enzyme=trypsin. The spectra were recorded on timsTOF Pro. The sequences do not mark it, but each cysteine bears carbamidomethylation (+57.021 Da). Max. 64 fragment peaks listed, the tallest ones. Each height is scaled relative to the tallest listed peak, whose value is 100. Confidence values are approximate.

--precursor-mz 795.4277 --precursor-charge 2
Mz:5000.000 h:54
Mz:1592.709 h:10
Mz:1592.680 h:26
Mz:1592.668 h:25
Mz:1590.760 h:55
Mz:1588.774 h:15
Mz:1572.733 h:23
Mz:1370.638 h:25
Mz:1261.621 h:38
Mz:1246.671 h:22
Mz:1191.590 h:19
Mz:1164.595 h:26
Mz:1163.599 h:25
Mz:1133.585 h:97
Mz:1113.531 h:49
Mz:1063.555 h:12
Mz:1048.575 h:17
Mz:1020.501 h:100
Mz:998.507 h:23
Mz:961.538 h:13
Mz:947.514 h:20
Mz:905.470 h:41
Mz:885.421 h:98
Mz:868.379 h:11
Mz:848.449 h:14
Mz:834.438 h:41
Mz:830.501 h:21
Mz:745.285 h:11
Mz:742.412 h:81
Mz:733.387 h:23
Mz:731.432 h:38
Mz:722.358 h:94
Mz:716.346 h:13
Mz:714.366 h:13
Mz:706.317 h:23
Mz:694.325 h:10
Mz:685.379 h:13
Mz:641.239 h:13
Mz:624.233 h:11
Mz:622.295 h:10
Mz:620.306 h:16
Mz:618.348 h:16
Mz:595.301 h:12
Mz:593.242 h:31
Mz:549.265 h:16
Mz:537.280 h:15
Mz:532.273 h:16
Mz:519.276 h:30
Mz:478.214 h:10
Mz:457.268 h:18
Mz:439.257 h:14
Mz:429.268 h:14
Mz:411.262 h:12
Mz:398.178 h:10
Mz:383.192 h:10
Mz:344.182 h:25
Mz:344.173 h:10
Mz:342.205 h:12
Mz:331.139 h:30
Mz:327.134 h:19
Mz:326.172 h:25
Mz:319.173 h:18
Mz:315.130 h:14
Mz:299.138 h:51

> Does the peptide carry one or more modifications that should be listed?
No modifications to list.

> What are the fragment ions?
532.273: y4, 742.412: y6 +PL, 905.470: y7 +Y, 1020.501: y8 +D, 1133.585: y9 +L, 1246.671: y10 +I, 344.182: b3 +ETL, 457.268: b4 +I, 685.379: b6 +LD, 848.449: b7 +Y, 326.172: b3-H2O, 439.257: b4-H2O, 342.205: int(ILD)

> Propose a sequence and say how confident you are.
{"ETLILDYPLQQEK": "99%"}
Probably mixed in: ANEIDSMVLVGDVTK [z=2] - 315.130: b3, 519.276: y5, 618.348: y6, 731.432: y7, 830.501: y8, 961.538: y9, 1048.575: y10, 1163.599: y11